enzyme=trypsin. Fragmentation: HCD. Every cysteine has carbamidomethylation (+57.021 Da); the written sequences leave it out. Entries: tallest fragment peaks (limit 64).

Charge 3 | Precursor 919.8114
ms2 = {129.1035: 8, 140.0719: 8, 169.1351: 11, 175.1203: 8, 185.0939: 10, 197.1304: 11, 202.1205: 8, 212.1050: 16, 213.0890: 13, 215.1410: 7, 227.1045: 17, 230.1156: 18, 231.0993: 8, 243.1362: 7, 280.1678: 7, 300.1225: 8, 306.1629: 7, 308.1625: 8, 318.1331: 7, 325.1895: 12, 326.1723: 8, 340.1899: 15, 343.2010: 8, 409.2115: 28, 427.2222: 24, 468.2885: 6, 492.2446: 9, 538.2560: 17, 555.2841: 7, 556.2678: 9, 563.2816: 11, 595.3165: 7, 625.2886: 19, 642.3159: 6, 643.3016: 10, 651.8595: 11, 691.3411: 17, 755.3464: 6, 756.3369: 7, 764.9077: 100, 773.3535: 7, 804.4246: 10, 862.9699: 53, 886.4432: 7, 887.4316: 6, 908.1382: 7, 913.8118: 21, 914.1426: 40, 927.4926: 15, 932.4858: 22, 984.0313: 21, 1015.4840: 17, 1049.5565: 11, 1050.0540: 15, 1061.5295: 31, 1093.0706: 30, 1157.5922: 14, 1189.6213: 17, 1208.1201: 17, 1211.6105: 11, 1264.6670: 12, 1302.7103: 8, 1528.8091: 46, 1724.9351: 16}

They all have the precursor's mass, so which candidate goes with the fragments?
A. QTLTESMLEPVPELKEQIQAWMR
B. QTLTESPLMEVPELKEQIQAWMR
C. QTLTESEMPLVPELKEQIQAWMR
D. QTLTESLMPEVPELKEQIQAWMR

Selected: A, QTLTESMLEPVPELKEQIQAWMR. The counts of b and y ions that match are 25 for A, 21 for B, 21 for C and 22 for D.

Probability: 0.99
Annotated peaks: int PV-CO 169.1351, y(1) 175.1203, int PV 197.1304, a(2) 202.1205, b(2)-H2O 212.1050, b(2)-NH3 213.0890, int TL 215.1410, int EP 227.1045, b(2) 230.1156, int TE 231.0993, int LE 243.1362, int TES-H2O 300.1225, y(2) 306.1629, int TES 318.1331, b(3)-H2O 325.1895, b(3)-NH3 326.1723, int LEP 340.1899, b(3) 343.2010, b(4)-NH3 427.2222, int PELK 468.2885, y(3) 492.2446, b(5)-H2O 555.2841, b(5)-NH3 556.2678, y(4) 563.2816, y(9)(2+) 595.3165, b(6)-H2O 642.3159, b(6)-NH3 643.3016, y(10)(2+) 651.8595, y(5) 691.3411, y(12)(2+) 764.9077, b(7)-H2O 773.3535, y(6) 804.4246, y(14)(2+) 862.9699, b(8)-H2O 886.4432, b(8)-NH3 887.4316, p-H2O(3+) 913.8118, p-NH3(3+) 914.1426, y(15)(2+) 927.4926, y(7) 932.4858, y(16)(2+) 984.0313, b(9)-H2O 1015.4840, y(17)(2+) 1049.5565, y(17)(2+)+i 1050.0540, y(8) 1061.5295, y(18)(2+) 1093.0706, y(19)(2+) 1157.5922, y(9) 1189.6213, y(20)(2+) 1208.1201, b(11)-H2O 1211.6105, y(21)(2+) 1264.6670, y(10) 1302.7103, y(12) 1528.8091, y(14) 1724.9351